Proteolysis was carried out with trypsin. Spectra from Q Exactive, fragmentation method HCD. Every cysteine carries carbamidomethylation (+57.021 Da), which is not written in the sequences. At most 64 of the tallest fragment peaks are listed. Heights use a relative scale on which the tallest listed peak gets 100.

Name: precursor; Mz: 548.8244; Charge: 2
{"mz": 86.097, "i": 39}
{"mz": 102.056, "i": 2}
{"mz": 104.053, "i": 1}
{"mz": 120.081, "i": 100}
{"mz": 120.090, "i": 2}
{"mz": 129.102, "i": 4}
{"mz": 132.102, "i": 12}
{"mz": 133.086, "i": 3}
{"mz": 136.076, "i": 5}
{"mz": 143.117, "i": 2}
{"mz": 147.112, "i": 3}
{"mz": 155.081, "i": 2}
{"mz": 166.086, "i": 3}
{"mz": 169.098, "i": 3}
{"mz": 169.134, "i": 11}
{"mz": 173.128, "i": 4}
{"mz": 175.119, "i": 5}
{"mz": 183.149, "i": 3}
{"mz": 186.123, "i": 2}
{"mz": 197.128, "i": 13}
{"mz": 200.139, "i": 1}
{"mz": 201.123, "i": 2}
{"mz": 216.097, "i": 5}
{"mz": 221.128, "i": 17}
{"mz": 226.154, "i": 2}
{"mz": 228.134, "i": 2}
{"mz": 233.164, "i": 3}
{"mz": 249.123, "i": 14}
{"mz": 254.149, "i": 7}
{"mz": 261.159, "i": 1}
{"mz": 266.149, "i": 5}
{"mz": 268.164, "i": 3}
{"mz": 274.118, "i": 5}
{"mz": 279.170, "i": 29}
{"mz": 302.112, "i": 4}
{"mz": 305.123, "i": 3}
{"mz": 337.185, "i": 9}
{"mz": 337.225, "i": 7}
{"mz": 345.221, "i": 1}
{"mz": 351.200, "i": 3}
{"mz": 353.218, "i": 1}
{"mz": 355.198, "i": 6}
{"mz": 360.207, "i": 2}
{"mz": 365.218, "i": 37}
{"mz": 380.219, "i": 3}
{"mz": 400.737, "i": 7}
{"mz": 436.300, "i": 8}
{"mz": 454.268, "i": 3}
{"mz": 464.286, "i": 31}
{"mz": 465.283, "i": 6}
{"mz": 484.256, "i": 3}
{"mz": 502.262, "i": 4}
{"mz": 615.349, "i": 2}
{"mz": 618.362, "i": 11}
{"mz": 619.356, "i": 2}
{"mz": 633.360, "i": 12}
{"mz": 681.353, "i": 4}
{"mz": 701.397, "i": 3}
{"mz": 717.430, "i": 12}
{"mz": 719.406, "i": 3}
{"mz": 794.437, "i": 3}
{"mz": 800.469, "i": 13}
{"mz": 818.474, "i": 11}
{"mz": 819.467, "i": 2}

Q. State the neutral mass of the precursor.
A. The m/z less the proton mass (1.00728), all multiplied by 2, is 1095.634 Da.

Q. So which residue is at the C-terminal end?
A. Leucine or isoleucine, L/I.

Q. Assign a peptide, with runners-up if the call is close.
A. VPPAVPGVTFL, probability 99%

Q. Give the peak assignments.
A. y1 at 132.102; y2 at 279.170; y3 at 380.219; y6 at 633.360; b2 at 197.128; b4 at 365.218; b5 at 464.286; b7 at 618.362; b8 at 717.430; b9 at 818.474; y2-H2O at 261.159; y6-H2O at 615.349; b9-H2O at 800.469; a2 at 169.134; a4 at 337.225; int(PG) at 155.081; int(PA) at 169.098; int(VT-CO) at 173.128; int(VT) at 201.123; int(TF-CO) at 221.128; int(TF) at 249.123; int(VPG) at 254.149; int(PPA) at 266.149; int(PAV) at 268.164; int(VPGV) at 353.218; int(PGVT) at 355.198; int(PGVTF) at 502.262; imm(L/I) at 86.097; imm(F) at 120.081

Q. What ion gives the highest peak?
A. It is imm(F) at m/z 120.081: the immonium ion of phenylalanine.

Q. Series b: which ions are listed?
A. b2, b4, b5, b7, b8 and b9.

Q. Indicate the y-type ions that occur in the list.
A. y1, y2, y3 and y6.

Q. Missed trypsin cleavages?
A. None.